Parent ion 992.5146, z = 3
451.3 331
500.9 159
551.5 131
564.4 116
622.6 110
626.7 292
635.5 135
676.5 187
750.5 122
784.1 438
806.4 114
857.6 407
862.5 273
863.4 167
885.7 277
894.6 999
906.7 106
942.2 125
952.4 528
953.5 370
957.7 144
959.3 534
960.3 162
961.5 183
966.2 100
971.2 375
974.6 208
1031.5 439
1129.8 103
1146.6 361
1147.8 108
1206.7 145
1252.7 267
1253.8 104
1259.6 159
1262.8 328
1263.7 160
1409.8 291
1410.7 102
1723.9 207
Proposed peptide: [TMTpro]-VNAEGSVDSVFSQVC[Trioxidation]THLDALK[TMTpro]
P(correct): 0.90
Elemental formula: C115[13C]14H209N29[15N]4O44S
Theoretical neutral mass: 2974.5203 Da
Precursor error: +0.6 ppm
Cleavages seen: 12 of 21
Protein: Adenylate kinase isoenzyme 1 (AK1, P00568)
Position in protein: 173-194
Taxon: Homo sapiens
Observed mass: 2974.522 Da
Peak identities:
784.1  y11(2+)
857.6  y12(2+)
1146.6  b9-NH3
451.3  y1
1262.8  b10
1409.8  b11
862.5  b6 or b14(2+)
1252.7  y8
1723.9  b14
676.5  y9(2+)
961.5  b7
1263.7  b10 isotope
500.9  y6(2+)
1206.7  b20(2+)
635.5  y3
551.5  y7(2+)
750.5  y4
564.4  y2
1147.8  b9-NH3 isotope
1253.8  y8 isotope
1129.8  y18(2+)
1410.7  b11 isotope

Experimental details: This one is from Homo sapiens. The protein sample was treated with trypsin for digestion. MS2 spectra: CID, acquired on Orbitrap Eclipse. MS2 resolution: low (0.5 m/z tolerance).